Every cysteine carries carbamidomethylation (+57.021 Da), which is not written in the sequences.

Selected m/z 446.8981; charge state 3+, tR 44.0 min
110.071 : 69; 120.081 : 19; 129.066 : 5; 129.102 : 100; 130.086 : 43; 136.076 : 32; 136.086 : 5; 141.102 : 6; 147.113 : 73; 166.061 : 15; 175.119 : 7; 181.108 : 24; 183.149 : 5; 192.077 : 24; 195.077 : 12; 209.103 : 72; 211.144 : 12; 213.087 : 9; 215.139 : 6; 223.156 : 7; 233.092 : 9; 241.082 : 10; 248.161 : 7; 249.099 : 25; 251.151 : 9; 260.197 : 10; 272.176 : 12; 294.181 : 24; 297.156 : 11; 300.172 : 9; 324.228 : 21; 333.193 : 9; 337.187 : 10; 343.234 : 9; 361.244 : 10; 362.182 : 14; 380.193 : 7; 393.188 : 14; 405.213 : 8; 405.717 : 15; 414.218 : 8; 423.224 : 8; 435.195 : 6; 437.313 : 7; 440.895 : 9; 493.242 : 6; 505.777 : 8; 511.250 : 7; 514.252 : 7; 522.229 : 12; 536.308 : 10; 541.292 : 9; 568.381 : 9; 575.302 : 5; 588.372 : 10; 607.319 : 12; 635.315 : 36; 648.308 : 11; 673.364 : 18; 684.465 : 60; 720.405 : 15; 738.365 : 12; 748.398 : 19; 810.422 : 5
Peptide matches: {"QEASLHHIEFK": 0.99}
Molecular formula: C60H91N17O18 | Precursor error: -0.2 ppm | Share of listed intensity explained: 45% | Cleavages seen: 8 of 10 | Measured neutral mass: 1337.672 Da | Order not shown by the fragments: Q1-E2, S4-L5
What each peak is: 110.071 is immonium H; 120.081 is immonium F; 129.102 is y1-18; 130.086 is y1-17; 147.113 is y1; 241.082 is b2-17; 294.181 is y2; 337.187 is y5^2+; 362.182 is HIE-18 internal; 380.193 is HIE internal; 393.188 is b7-18^2+; 405.213 is y3-18; 405.717 is y6^2+; 423.224 is y3; 440.895 is precursor-18^3+; 505.777 is y8^2+; 511.250 is b5-18; 514.252 is b9-18^2+; 536.308 is y4; 541.292 is y9^2+; 648.308 is b6-18; 673.364 is y5; 810.422 is y6

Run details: Digested with trypsin. Acquired on Orbitrap Exploris 480 with HCD.